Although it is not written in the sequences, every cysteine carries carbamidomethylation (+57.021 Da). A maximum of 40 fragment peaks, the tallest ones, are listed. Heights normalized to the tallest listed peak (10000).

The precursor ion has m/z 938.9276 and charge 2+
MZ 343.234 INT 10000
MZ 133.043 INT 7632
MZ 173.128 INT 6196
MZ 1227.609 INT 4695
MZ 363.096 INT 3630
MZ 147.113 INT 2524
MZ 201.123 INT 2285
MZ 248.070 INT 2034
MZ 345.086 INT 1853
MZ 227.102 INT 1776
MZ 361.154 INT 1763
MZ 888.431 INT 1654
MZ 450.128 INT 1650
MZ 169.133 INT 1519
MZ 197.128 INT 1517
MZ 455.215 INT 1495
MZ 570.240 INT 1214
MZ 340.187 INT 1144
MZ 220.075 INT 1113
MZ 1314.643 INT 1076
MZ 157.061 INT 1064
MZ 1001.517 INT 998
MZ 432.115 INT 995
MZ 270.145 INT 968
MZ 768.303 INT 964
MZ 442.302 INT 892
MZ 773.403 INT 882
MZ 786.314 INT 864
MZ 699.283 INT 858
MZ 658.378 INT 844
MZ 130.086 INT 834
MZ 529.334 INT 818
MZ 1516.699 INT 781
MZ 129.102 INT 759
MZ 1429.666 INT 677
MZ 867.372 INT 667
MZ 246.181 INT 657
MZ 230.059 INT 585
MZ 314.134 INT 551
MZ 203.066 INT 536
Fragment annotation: 129.102: y1-H2O | 130.086: y1-NH3 | 133.043: immonium C(cam) | 147.113: y1 | 169.133: internal-VP-CO | 173.128: a2 | 197.128: internal-VP | 201.123: b2 | 203.066: internal-SD | 220.075: internal-CS-CO | 227.102: internal-PE | 230.059: internal-CS-H2O | 246.181: y2 | 248.070: internal-CS | 314.134: internal-SPE | 340.187: internal-PEI | 343.234: y3 | 345.086: internal-CSD-H2O | 361.154: b3 | 363.096: internal-CSD | 442.302: y4 | 450.128: internal-CSDS | 455.215: internal-PEID | 529.334: y5 | 570.240: internal-PEIDD | 658.378: y6 | 699.283: internal-PEIDDE | 773.403: y7 | 888.431: y8 | 1001.517: y9 | 1227.609: y11 | 1314.643: y12 | 1429.666: y13 | 1516.699: y14
Best hit: SICSDSPEIDDESVPVK
Confidence: 99%
Other candidates: n/a
Intensity explained: 92%; Bond coverage: 14 of 16; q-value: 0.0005; Neutral mass: 1875.841 Da; Order not shown by the fragments: S1-I2, P7-E8

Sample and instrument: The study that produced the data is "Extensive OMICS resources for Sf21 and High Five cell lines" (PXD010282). Organisms in this study: Spodoptera frugiperda and Trichoplusia ni. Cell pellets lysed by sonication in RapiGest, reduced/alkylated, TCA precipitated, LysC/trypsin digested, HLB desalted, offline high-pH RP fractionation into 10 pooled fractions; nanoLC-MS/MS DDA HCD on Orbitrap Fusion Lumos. Protease used: trypsin. The peak lists were processed by MaxQuant, which moves fragments of known charge to their 1+ m/z.